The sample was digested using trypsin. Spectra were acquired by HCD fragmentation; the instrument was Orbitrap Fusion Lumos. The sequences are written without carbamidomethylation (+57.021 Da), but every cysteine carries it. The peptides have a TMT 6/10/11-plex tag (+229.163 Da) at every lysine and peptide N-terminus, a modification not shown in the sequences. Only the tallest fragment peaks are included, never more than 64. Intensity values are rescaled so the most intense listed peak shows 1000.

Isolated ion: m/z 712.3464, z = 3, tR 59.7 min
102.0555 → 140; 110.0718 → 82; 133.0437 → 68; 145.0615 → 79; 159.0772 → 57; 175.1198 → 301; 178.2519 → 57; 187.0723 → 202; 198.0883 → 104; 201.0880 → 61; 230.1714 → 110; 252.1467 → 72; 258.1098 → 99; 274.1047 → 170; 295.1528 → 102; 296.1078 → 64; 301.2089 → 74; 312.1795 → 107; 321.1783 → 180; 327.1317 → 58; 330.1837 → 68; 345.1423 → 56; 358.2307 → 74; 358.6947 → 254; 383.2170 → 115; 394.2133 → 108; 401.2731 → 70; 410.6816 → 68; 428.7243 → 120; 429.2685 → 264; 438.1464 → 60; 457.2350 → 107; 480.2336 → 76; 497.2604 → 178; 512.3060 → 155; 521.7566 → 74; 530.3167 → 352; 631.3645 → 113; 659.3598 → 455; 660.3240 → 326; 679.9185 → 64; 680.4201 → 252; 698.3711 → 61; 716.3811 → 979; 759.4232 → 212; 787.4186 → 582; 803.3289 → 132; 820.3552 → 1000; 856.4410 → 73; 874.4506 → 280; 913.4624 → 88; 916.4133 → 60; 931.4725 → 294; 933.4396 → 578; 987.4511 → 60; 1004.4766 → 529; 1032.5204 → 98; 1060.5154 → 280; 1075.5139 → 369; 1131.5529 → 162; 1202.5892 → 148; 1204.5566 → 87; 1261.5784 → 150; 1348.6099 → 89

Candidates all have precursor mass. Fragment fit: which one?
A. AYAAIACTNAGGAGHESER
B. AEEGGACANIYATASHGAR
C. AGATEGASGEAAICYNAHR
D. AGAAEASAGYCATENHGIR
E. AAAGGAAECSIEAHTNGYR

C = AGATEGASGEAAICYNAHR. The b and y ions that match come to 2 for A, 4 for B, 25 for C, 6 for D and 4 for E.

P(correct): 99%
Interpreted peaks:
- 820.3552: y6
- 716.3811: b6
- 787.4186: b7
- 933.4396: y7
- 1004.4766: y8
- 659.3598: b5
- 1075.5139: y9
- 530.3167: b4
- 660.3240: y5
- 175.1198: y1
- 931.4725: b9
- 874.4506: b8
- 1060.5154: b10
- 429.2685: b3
- 759.4232: a7
- 187.0723: internal-EG
- 497.2604: y4
- 274.1047: internal-SGE
- 1131.5529: b11
- 512.3060: b4-H2O
- 1261.5784: y11
- 1202.5892: b12
- 102.0555: immonium E
- 803.3289: y6-NH3
- 383.2170: y3
- 631.3645: a5
- 230.1714: tag ion
- 312.1795: y2
- 295.1528: y2-NH3
- 258.1098: internal-EGA
- 1032.5204: a10
- 1348.6099: y12
- 913.4624: b9-H2O
- 1204.5566: y10
- 110.0718: immonium H
- 145.0615: internal-SG
- 480.2336: y4-NH3
- 301.2089: b1
- 358.2307: b2
- 856.4410: b8-H2O
- 401.2731: a3
- 410.6816: y6^2+
- 133.0437: immonium C(cam)
- 698.3711: b6-H2O
- 201.0880: internal-EA
- 438.1464: internal-CYN
- 987.4511: y8-NH3
- 916.4133: y7-NH3
- 159.0772: internal-AS
- 345.1423: internal-EGAS